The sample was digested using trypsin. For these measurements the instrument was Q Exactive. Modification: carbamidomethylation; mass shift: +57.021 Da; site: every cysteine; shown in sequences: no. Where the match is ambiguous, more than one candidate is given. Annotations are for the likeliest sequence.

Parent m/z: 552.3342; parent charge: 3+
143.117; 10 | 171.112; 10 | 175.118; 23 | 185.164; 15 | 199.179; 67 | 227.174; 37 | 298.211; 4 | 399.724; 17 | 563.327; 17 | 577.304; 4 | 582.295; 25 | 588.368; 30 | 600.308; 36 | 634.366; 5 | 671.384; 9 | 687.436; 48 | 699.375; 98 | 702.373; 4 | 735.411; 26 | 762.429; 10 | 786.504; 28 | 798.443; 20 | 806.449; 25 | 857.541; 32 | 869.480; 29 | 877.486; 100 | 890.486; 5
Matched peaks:
y(5): 588.368
y(6) +V: 687.436
y(7) +V: 786.504
y(8) +A: 857.541
b(6): 600.308
b(7) +V: 699.375
b(8) +V: 798.443
b(8)++: 399.724
b(9) +A: 869.480
b(6)-H2O: 582.295
a(7): 671.384
GI-CO internal: 143.117
GI internal: 171.112
ID: RGIDASVVAVVAELKK
Reliability: fairly high
Mods: none
Elemental formula: C73H131N21O22
Calculated mass: 1653.9778 Da
Bond coverage: 6 of 15
Measured neutral mass: 1653.981 Da
Order taken from the database: R1-S6, A12-K16